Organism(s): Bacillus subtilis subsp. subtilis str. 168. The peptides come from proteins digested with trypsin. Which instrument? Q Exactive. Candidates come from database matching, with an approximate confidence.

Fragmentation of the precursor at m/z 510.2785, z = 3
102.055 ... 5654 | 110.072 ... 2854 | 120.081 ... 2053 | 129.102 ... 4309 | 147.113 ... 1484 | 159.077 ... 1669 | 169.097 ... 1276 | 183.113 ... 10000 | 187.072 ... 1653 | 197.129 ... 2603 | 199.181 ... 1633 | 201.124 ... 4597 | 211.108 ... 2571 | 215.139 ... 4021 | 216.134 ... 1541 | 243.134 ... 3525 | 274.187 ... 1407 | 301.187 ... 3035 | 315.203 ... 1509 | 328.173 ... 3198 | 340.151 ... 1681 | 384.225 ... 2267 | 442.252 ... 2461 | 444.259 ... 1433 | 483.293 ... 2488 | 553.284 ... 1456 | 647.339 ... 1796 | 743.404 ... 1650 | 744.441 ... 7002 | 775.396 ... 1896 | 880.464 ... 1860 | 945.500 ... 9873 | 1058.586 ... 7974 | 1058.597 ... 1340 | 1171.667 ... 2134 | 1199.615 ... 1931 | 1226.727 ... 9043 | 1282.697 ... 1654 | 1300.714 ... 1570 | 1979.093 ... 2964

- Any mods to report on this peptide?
  No, none.

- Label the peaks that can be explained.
  147.113: y1, 647.339: y5, 775.396: y6, 945.500: y8, 1058.586: y9, 1171.667: y10, 1300.714: y11, 129.102: y1-H2O, 1282.697: y11-H2O, 211.108: b2-H2O, 340.151: b3-H2O, 102.055: a1, 201.124: a2

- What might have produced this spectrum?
  EVEIIGLQEENKK
Estimated confidence: 0.99